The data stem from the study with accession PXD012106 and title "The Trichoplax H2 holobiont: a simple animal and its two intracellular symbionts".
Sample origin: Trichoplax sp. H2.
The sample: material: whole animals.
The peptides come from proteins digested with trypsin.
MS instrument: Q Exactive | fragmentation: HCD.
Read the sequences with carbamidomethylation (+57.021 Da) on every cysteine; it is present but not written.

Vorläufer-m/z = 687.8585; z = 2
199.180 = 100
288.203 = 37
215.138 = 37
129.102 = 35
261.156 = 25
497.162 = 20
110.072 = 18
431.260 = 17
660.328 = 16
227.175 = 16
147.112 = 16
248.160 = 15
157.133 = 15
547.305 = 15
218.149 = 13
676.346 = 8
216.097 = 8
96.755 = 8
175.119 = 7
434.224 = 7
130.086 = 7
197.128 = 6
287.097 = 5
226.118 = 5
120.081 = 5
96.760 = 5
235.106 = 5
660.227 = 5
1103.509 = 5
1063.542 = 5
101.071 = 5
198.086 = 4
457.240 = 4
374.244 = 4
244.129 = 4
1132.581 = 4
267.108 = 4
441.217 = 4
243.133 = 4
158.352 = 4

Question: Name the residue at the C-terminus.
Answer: Lysine (K).

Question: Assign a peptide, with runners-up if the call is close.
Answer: ELTNQLELSEAK
Match confidence: almost certain

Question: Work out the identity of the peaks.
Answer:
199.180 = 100 [n/a]
288.203 = 37 [n/a]
215.138 = 37 [a2]
129.102 = 35 [y1-H2O]
261.156 = 25 [n/a]
497.162 = 20 [n/a]
110.072 = 18 [n/a]
431.260 = 17 [n/a]
660.328 = 16 [n/a]
227.175 = 16 [n/a]
147.112 = 16 [y1]
248.160 = 15 [n/a]
157.133 = 15 [n/a]
547.305 = 15 [y5]
218.149 = 13 [y2]
676.346 = 8 [y6]
216.097 = 8 [n/a]
96.755 = 8 [n/a]
175.119 = 7 [n/a]
434.224 = 7 [y4]
130.086 = 7 [y1-NH3]
197.128 = 6 [n/a]
287.097 = 5 [n/a]
226.118 = 5 [n/a]
120.081 = 5 [n/a]
96.760 = 5 [n/a]
235.106 = 5 [n/a]
660.227 = 5 [n/a]
1103.509 = 5 [n/a]
1063.542 = 5 [n/a]
101.071 = 5 [Imm-Q]
198.086 = 4 [n/a]
457.240 = 4 [int(LTNQ)]
374.244 = 4 [n/a]
244.129 = 4 [n/a]
1132.581 = 4 [y10]
267.108 = 4 [n/a]
441.217 = 4 [n/a]
243.133 = 4 [b2]
158.352 = 4 [n/a]

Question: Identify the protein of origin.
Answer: Luciferin 4-monooxygenase (TRIADDRAFT_1761, B3RXG5, Trichoplax adhaerens), residues 95 to 106.

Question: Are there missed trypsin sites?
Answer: It has none.

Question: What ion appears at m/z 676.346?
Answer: For m/z 676.346, the assignment is y6: the last 6 residues (ELSEAK), charge 1+.